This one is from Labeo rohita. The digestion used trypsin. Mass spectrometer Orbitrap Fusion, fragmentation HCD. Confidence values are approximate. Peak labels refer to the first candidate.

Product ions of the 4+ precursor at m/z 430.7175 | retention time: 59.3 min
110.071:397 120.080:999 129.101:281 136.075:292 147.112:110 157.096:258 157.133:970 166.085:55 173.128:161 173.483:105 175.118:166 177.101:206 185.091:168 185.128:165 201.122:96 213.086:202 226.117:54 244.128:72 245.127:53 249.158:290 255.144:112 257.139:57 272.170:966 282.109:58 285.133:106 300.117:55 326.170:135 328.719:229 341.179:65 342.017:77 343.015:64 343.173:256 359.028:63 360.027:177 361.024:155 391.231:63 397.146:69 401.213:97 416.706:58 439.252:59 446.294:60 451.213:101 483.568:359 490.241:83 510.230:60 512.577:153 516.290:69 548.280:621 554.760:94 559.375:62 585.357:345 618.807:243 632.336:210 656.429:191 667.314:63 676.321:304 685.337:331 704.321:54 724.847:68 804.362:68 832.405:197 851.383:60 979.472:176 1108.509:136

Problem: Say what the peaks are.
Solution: 175.118 [y1] | 272.170 [y2] | 401.213 [y3] | 548.280 [y4] | 685.337 [y5] | 343.173 [y5++] | 832.405 [y6] | 416.706 [y6++] | 979.472 [y7] | 490.241 [y7++] | 1108.509 [y8] | 554.760 [y8++] | 618.807 [y9++] | 676.321 [y10++] | 451.213 [y10+++] | 512.577 [y12+++] | 185.128 [b2] | 724.847 [b12++] | 483.568 [b12+++] | 255.144 [y2-NH3] | 667.314 [y10-H2O++] | 157.133 [a2] | 157.096 [int. SP-CO] | 173.128 [int. IS-CO] | 185.091 [int. SP] | 201.122 [int. IS] | 213.086 [int. PD] | 244.128 [int. DK] | 257.139 [int. FH-CO] | 282.109 [int. SPD-H2O] | 285.133 [int. FH] | 300.117 [int. SPD] | 341.179 [int. PDK] | 110.071 [imm(H)] | 120.080 [imm(F)]

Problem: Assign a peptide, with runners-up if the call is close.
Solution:
1) AISPDKEFFHFEPR - 99%